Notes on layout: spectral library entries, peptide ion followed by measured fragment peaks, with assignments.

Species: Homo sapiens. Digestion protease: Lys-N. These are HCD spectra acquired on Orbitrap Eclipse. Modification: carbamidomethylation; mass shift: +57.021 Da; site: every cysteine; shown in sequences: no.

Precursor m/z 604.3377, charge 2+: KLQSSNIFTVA
m/z:120.08; ab:100; label:imm(F)
m/z:120.09; ab:6
m/z:129.10; ab:72
m/z:133.06; ab:6
m/z:136.08; ab:13
m/z:141.10; ab:7
m/z:155.12; ab:7
m/z:156.08; ab:13
m/z:166.09; ab:6
m/z:169.10; ab:6
m/z:173.13; ab:25; label:internal TV-CO
m/z:186.12; ab:6
m/z:189.12; ab:33; label:y2
m/z:201.12; ab:22; label:internal TV
m/z:229.04; ab:6
m/z:231.11; ab:24; label:internal FT-H2O
m/z:249.12; ab:10; label:internal FT
m/z:363.71; ab:5
m/z:370.25; ab:8; label:b3
m/z:386.22; ab:6; label:b7++
m/z:402.20; ab:6; label:internal SSNI
m/z:487.28; ab:6
m/z:493.26; ab:6
m/z:501.77; ab:7; label:b9-NH3++
m/z:510.28; ab:12; label:b9++
m/z:513.23; ab:8
m/z:536.81; ab:6
m/z:537.31; ab:8
m/z:544.31; ab:6; label:b5
m/z:577.31; ab:12
m/z:577.65; ab:8
m/z:577.98; ab:9
m/z:578.33; ab:6
m/z:582.99; ab:7
m/z:583.33; ab:16
m/z:583.65; ab:8
m/z:583.98; ab:6
m/z:641.33; ab:10; label:b6-NH3
m/z:658.35; ab:58; label:b6
m/z:667.37; ab:9
m/z:699.38; ab:6
m/z:723.91; ab:19
m/z:736.40; ab:13
m/z:743.44; ab:11; label:a7
m/z:746.38; ab:6
m/z:753.40; ab:6
m/z:754.42; ab:13; label:b7-NH3
m/z:756.41; ab:8
m/z:771.44; ab:81; label:b7
m/z:781.43; ab:10
m/z:809.94; ab:42
m/z:810.44; ab:56
m/z:813.43; ab:7
m/z:841.94; ab:11
m/z:842.42; ab:17
m/z:842.94; ab:12
m/z:918.50; ab:21; label:b8
m/z:957.50; ab:6
m/z:975.53; ab:7
m/z:976.51; ab:6
m/z:984.51; ab:5
m/z:1001.54; ab:51; label:b9-H2O
m/z:1003.53; ab:9
m/z:1019.55; ab:23; label:b9
Conf.: very high, 99%